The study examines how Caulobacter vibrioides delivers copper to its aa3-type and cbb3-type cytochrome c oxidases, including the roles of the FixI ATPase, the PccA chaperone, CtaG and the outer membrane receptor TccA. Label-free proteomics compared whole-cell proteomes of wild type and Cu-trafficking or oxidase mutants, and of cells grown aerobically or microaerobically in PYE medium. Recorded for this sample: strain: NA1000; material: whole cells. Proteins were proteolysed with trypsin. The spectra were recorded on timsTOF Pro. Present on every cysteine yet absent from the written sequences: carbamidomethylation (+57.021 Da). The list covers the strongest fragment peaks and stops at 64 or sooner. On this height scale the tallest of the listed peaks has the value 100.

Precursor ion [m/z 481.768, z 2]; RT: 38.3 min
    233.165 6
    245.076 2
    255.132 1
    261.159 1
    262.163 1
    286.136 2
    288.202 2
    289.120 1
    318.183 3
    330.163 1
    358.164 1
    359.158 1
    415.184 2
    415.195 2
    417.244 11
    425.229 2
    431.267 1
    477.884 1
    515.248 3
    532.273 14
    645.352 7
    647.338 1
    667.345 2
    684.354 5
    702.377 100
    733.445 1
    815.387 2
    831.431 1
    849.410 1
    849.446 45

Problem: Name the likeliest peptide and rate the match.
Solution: IFGIDEIR (confidence 0.99)

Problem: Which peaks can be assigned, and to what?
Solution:
a2 233.165
internal-DE 245.076
b2 261.159
y2 288.202
b3 318.183
internal-IDE 358.164
internal-GIDE 415.184
y3 417.244
y7^2 425.229
b4 431.267
y4-NH3 515.248
y4 532.273
y5 645.352
y6 702.377
y7-H2O 831.431
y7 849.446